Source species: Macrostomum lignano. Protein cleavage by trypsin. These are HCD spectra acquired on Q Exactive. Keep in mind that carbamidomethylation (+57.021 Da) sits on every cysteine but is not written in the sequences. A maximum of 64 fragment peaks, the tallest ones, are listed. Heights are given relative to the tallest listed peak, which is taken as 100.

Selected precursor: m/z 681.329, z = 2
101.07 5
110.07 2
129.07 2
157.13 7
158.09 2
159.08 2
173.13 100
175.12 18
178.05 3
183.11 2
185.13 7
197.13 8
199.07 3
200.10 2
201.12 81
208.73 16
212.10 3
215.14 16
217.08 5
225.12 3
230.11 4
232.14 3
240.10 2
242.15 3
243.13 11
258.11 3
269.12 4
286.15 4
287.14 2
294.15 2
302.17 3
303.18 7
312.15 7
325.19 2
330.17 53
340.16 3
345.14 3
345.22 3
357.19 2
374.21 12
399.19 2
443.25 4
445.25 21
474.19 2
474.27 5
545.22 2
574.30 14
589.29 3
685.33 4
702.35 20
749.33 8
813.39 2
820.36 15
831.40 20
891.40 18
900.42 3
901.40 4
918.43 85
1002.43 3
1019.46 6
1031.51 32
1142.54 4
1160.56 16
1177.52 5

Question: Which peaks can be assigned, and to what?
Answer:
175.12 y1
232.14 y2
345.22 y3
474.27 y4
589.29 y5
749.33 y6
820.36 y7
891.40 y8
1019.46 y9
1177.52 y11
185.13 b2
242.15 b3
158.09 y1-NH3
1002.43 y9-NH3
325.19 b4-H2O
157.13 a2
101.07 immonium Q

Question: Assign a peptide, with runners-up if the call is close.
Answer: LAGTQAACDELGR (99%)
Apparently also in the isolation window: SLEISEQEAAQR, charge 2, m/z 680.84; its peaks: b2 201.12, y2 303.18, b3 330.17, y3 374.21, b4 443.25, y4 445.25, y5 574.30, y6 702.35, y7 831.40, y8 918.43, y9 1031.51, y10 1160.56